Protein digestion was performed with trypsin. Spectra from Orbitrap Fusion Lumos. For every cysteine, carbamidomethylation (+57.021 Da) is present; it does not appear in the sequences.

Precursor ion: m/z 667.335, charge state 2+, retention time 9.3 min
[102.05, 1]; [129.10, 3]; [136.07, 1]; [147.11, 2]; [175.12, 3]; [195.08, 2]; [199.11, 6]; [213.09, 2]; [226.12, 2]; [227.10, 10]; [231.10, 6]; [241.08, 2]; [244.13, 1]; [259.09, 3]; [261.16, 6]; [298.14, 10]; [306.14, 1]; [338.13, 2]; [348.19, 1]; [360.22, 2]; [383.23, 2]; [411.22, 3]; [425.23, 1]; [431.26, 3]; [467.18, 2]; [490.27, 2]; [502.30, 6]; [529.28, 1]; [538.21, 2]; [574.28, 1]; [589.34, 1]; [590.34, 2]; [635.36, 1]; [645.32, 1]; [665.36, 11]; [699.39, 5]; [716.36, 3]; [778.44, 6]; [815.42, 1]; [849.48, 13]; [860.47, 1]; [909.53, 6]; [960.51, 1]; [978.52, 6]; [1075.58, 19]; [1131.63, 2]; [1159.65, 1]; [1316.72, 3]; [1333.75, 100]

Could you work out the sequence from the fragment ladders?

The precursor at m/z 667.335, charge 2+, has a neutral mass of 1332.655 Da.

The y-ion series, read from the C-terminus, with a start of 19.018 (water plus a proton):
y1 147.11: +128.09 = K
y2 261.16: +114.05 = N
y3 360.22: +99.06 = V
y4 431.26: +71.04 = A
y5 502.30: +71.04 = A
y6 665.36: +163.06 = Y
y7 778.44: +113.08 = L/I
y8 849.48: +71.04 = A
y9 978.52: +129.04 = E
y10 1075.58: +97.06 = P
Delta (MH+ - last y): 258.08 = tentatively E + E

From these steps alone: <258.08>PEALYAAVNK. Read L as L or I.

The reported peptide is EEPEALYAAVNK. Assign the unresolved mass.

EE weighs 258.085, for the gap of 258.08.
Whole peptide: calculated 1332.656 Da, measured 1332.655.

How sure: confident
Matched peaks: 147.11 -> y1, 261.16 -> y2, 360.22 -> y3, 431.26 -> y4, 502.30 -> y5, 665.36 -> y6, 778.44 -> y7, 849.48 -> y8, 978.52 -> y9, 1075.58 -> y10, 259.09 -> b2, 129.10 -> y1-H2O, 244.13 -> y2-NH3, 960.51 -> y9-H2O, 529.28 -> y10-H2O++, 241.08 -> b2-H2O, 338.13 -> b3-H2O, 467.18 -> b4-H2O, 538.21 -> b5-H2O, 102.05 -> a1, 231.10 -> a2, 298.14 -> int. PEA, 306.14 -> int. YAA, 348.19 -> int. ALY, 411.22 -> int. PEAL, 574.28 -> int. PEALY, 645.32 -> int. PEALYA, 136.07 -> imm Y